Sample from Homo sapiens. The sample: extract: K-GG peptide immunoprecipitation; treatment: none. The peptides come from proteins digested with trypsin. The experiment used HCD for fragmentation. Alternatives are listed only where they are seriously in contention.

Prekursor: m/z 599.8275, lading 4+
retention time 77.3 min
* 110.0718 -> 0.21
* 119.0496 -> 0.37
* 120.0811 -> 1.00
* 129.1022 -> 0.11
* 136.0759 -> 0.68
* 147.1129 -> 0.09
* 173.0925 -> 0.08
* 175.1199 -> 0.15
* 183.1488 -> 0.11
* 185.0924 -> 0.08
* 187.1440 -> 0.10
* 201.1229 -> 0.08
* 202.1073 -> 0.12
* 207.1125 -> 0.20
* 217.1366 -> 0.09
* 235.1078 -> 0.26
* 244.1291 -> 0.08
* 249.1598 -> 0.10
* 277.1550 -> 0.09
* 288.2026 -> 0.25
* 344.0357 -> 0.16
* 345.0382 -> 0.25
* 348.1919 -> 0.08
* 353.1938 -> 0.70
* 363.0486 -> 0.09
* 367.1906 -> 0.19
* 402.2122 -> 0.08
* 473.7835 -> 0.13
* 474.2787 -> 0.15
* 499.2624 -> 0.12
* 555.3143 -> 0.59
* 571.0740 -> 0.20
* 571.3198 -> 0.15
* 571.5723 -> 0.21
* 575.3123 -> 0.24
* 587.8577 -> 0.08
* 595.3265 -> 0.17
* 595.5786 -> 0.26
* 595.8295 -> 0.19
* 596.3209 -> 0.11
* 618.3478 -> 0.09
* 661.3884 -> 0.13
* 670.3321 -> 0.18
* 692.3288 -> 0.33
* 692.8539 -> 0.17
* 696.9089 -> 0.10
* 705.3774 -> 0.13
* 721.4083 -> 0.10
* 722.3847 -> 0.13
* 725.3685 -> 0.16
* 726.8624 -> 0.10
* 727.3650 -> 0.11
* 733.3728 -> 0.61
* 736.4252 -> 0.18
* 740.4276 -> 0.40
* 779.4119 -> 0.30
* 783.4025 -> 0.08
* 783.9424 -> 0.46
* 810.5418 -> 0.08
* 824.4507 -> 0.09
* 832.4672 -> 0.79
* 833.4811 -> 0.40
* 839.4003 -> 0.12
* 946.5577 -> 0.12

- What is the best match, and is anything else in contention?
  1. DLRNPHPSSAFLNLIGFVSRR | 99%

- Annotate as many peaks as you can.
  Imm-F (120.0811), y15 2+ (832.4672), b6 (733.3728), y15 3+ (555.3143), y14 2+ (783.9424), y13 2+ (740.4276), parent-NH3 4+ (595.5786), y20 4+ iso2 (571.5723), Imm-H (110.0718), y20 4+ (571.0740), b6 2+ (367.1906), parent-NH3 4+ iso1 (595.8295), parent-H2O 4+ (595.3265), b13 2+ (725.3685), y1 (175.1199), y20 4+ iso1 (571.3198), y11 2+ (661.3884), a6 (705.3774), b4 (499.2624), b5 (596.3209), y6 (721.4083), y12 2+ (696.9089), a2 (201.1229), y10 2+ (587.8577), internal-PS (185.0924)